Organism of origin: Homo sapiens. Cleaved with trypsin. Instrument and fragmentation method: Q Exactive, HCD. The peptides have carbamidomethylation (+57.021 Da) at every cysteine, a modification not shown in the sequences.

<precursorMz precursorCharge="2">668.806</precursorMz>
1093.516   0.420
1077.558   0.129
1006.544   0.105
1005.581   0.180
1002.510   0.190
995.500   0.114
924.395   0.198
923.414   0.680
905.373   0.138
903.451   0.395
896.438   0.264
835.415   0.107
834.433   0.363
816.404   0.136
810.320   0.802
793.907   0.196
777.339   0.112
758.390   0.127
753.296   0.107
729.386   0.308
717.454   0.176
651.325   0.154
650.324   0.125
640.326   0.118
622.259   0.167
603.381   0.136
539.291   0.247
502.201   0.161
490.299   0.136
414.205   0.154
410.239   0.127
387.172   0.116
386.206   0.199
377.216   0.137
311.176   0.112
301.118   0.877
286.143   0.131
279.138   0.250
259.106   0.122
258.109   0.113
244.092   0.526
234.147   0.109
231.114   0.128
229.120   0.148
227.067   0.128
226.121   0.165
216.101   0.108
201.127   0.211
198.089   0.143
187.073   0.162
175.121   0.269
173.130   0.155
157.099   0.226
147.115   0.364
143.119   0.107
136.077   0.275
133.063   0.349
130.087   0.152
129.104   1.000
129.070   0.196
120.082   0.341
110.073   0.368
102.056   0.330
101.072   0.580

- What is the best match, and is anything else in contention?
  DQGLLGMCEGEK
Estimated probability: 99%

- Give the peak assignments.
  101.072 = Imm-Q, 102.056 = Imm-E, 129.104 = y1-H2O, 130.087 = y1-NH3, 147.115 = y1, 216.101 = a2, 227.067 = b2-NH3, 244.092 = b2, 301.118 = b3, 386.206 = a4, 414.205 = b4, 622.259 = y5, 753.296 = y6, 810.320 = y7, 923.414 = y8, 1093.516 = y10